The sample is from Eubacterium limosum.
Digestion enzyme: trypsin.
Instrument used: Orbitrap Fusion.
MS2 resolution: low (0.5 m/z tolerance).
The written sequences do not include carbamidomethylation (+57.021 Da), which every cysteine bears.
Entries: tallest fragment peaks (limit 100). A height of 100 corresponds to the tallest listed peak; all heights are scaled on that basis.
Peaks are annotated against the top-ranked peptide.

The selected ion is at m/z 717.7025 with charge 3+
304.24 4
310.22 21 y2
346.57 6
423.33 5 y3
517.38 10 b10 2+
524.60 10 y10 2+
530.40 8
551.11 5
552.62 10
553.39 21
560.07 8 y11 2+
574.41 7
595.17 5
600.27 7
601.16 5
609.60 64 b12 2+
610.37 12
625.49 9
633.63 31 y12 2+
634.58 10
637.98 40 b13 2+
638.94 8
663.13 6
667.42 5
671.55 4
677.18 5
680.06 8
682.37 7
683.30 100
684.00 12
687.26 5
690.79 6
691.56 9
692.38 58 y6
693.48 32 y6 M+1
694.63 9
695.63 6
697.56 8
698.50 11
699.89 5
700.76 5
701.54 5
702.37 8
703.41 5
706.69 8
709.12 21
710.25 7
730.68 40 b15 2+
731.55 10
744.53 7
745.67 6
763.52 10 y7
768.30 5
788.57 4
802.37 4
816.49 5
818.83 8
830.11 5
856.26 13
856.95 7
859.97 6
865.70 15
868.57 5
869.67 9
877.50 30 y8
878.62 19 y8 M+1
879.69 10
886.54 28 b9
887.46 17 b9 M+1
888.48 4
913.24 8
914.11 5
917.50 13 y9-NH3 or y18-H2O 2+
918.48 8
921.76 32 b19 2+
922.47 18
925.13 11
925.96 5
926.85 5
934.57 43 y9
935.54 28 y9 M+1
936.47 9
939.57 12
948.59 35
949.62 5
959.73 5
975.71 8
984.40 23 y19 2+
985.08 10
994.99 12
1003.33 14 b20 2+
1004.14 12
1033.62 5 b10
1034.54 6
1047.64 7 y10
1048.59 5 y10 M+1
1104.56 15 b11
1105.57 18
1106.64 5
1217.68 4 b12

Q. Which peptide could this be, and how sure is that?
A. ALDDDSVGIFAIGNAPTALYK - 99%

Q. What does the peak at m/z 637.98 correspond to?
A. It is b13 2+ at m/z 637.98: the first 13 residues (ALDDDSVGIFAIG), charge 2+.

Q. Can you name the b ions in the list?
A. b9, b10, b11, b12, b13, b15, b19 and b20.

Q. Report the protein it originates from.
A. Precorrin-8X methylmutase (cbiC, A0AAC9QV06), residues 123 to 143.

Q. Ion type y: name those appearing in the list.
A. y2, y3, y6, y7, y8, y9, y10, y11, y12 and y19.